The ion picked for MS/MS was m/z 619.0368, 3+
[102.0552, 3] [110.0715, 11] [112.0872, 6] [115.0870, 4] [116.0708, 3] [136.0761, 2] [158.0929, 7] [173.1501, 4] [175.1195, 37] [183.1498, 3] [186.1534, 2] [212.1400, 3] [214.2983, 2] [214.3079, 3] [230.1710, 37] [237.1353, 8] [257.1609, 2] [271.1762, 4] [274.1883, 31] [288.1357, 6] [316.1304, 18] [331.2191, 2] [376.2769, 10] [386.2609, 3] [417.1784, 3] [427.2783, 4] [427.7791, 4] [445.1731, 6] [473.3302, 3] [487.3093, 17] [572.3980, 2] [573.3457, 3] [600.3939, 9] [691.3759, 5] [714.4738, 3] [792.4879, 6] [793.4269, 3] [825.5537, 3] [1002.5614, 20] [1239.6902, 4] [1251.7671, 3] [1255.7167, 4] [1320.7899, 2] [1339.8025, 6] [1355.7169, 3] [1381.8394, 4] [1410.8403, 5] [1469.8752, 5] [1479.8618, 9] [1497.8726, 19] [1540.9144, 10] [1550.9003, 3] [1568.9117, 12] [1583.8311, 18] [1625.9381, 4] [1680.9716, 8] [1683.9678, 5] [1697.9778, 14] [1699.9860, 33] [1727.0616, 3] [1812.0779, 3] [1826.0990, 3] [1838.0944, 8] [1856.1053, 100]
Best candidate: EK(+229.16)LPRPLTSSASAIR, probability 80%; else anything else, probability 20%
Neutral mass: 1854.089 Da
Marked peaks:
a1	102.06
Imm-R-NH3	112.09
y1-NH3	158.09
y1	175.12
cleaved tag	230.17
y2-NH3	271.18
b5²⁺	427.28
b2	487.31
a3	572.40
b3	600.39
y7	691.38
y10	1002.56
b9	1251.77
y12	1255.72
b10-H2O	1320.79

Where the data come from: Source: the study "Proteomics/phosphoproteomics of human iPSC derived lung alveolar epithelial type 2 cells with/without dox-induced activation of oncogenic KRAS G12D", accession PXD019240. The sample material stems from Homo sapiens. Recorded for this sample: strain: iPSC line with NKX2-1 GFP and SFTPC tdTomato reporters; material: iPSC-derived alveolar epithelial type 2 cells; genotype: doxycycline-inducible KRAS G12D in AAVS1; extract: whole proteome; tmt mix: doxycycline vs vehicle. Protein cleavage by trypsin. These spectra were measured on Q Exactive HF-X. Charge deconvolution was applied to those fragments whose charge was readable.